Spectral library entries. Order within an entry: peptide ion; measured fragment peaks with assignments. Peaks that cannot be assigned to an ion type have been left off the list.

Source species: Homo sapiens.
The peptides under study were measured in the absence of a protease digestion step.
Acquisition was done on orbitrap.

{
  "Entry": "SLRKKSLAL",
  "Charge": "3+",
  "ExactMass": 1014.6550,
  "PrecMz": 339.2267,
  "mz": [1015.667,884.570,856.573,813.532,785.533,613.416,485.322,357.226,307.212,203.139,201.124,173.129,132.102,86.097,84.082],
  "intensity": [4.8,18.1,12.0,3.3,6.7,3.3,2.0,1.2,1.1,3.1,3.6,16.2,32.0,100.0,17.3],
  "ann": ["prec","b8","a8","b7","a7","b5","b4","b3","b5^2","y2","b2","a2","y1","immonium L/I","immonium K-NH3"]
}
Estimated probability: 99%

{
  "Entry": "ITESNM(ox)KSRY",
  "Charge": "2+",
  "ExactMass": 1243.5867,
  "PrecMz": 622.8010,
  "mz": [1244.593,1131.520,1113.499,1067.513,1030.459,966.464,901.425,837.421,814.382,750.384,700.348,636.347,557.748,553.305,506.734,451.215,425.214,419.213,326.172,231.097,215.138,203.101,197.129,187.144,182.081,86.097],
  "intensity": [95.8,100.0,11.4,76.9,76.7,51.9,33.0,31.3,5.4,8.5,5.1,4.3,1.8,6.3,7.0,3.5,20.1,6.3,7.8,11.2,22.2,5.1,17.9,35.2,2.3,51.3],
  "ann": ["prec","y9","y9-H2O","y9-CH4SO","y8","y8-CH4SO","y7","y7-CH4SO","y6","y6-CH4SO","y5","y5-CH4SO","y9-NH3^2","y4","y8-H2O^2","y7^2","y3","y7-CH4SO^2","b3-H2O","internal-TE","b2","internal-TE-CO","b2-H2O","a2","y1","immonium L/I"]
}
Estimated probability: 99%

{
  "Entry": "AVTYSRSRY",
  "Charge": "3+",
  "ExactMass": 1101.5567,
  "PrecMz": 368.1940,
  "mz": [932.457,914.445,814.386,651.320,522.258,516.266,507.259,425.212,416.208,334.677,182.081,171.113,143.118,136.076,112.087],
  "intensity": [100.0,2.2,9.2,36.9,7.8,12.2,7.2,4.6,5.4,6.3,9.5,16.1,92.8,50.8,4.1],
  "ann": ["y7","y7-H2O","y6-NH3","y5-NH3","b5","y8^2","y8-H2O^2","y3","y6^2","y5^2","y1","b2","a2","immonium Y","immonium R-NH3"]
}
Estimated probability: 99%

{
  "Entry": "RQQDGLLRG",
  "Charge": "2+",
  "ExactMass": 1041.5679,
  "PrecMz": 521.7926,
  "mz": [1042.579,886.480,758.424,698.355,681.338,585.278,528.253,515.332,511.225,285.166,215.115,112.087,88.040,86.097,84.045],
  "intensity": [100.0,1.3,1.6,6.9,1.1,2.7,16.3,19.0,1.7,1.2,4.3,4.0,1.3,17.8,7.0],
  "ann": ["prec","y8","y7","b6","b6-NH3","b5","b4","y5","b4-NH3","b2","y2-NH3","immonium R-NH3","immonium D","immonium L/I","immonium Q-NH3"]
}
Estimated probability: 99%

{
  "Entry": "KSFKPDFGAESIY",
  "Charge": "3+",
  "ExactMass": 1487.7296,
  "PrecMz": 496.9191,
  "mz": [1488.740,1194.586,1176.577,1107.549,978.508,850.438,703.373,617.258,597.793,491.301,488.214,417.178,363.204,360.156,217.081,213.087,205.098,201.123,201.088,199.072,185.093,182.082,173.129,136.076,129.066,120.081],
  "intensity": [24.1,6.7,8.2,2.7,9.1,5.0,2.6,5.0,2.0,12.5,4.1,1.9,4.2,5.4,2.2,9.1,1.9,5.4,2.3,5.0,1.8,100.0,5.4,84.6,5.6,51.2],
  "ann": ["prec","b11","b11-H2O","b10","b9","b7","b6","internal-PDFGAE","b11^2","b4","internal-PDFGA","internal-PDFG","b3","internal-PDF","internal-ES","internal-PD","internal-FG","internal-SI","internal-AE","internal-ES-H2O","internal-PD-CO","y1","internal-SI-CO","immonium Y","internal-GA","immonium F"]
}
Estimated probability: 99%

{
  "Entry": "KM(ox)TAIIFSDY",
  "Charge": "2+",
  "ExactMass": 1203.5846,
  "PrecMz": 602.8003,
  "mz": [1023.530,674.391,646.395,610.394,561.308,543.297,533.311,513.200,497.310,384.141,350.137,332.124,320.127,297.108,279.098,235.109,207.114,203.066,182.082,175.072,136.076,120.081,86.097,84.081],
  "intensity": [3.9,35.1,4.6,5.2,25.0,3.5,2.8,2.8,6.0,3.3,6.0,5.0,3.4,18.9,4.2,6.0,12.5,15.0,62.6,5.1,59.0,71.7,100.0,31.5],
  "ann": ["b9","b6","a6","b6-CH4SO","b5","b5-H2O","a5","y4-H2O","b5-CH4SO","y3","internal-FSD","internal-FSD-H2O","internal-M(ox)TA","y2","y2-H2O","internal-FS","internal-FS-CO","internal-SD","y1","internal-SD-CO","immonium Y","immonium F","immonium L/I","immonium K-NH3"]
}
Estimated probability: 99%